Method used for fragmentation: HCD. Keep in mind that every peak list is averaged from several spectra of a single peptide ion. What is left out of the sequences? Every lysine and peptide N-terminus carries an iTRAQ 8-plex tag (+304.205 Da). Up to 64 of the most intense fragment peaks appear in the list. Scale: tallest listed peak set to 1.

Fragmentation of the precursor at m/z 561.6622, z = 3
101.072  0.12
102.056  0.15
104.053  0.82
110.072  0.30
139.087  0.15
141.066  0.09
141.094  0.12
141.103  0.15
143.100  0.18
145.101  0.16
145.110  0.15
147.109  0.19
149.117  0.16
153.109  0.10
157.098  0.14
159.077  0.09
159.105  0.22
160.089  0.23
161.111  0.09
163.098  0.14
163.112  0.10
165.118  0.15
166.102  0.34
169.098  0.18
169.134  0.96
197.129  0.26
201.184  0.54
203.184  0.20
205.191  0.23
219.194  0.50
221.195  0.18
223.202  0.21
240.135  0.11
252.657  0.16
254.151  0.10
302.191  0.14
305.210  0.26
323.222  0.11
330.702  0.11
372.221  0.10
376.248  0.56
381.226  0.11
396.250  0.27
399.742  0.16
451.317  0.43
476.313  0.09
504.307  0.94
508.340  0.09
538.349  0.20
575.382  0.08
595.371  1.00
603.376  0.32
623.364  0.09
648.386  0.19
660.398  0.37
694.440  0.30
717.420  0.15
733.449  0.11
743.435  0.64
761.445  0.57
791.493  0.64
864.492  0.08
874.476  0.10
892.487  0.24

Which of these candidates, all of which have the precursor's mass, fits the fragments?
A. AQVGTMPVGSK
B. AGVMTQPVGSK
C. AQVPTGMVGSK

A, that is, AQVGTMPVGSK.

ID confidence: 99%
Interpreted peaks: 101.07 = Q immonium, 104.05 = M immonium, 141.07 = internal GT-18, 157.10 = internal VG, 159.08 = internal GT, 169.13 = internal PV-28, 197.13 = internal PV, 254.15 = internal PVG, 305.21 = tag ion, 376.25 = b1, 396.25 = y5^2, 451.32 = y1, 476.31 = a2, 504.31 = b2, 538.35 = y2, 575.38 = a3, 595.37 = y3, 603.38 = b3, 660.40 = b4, 694.44 = y4, 733.45 = a5, 743.44 = b5-18, 761.45 = b5, 791.49 = y5, 864.49 = a6, 874.48 = b6-18, 892.49 = b6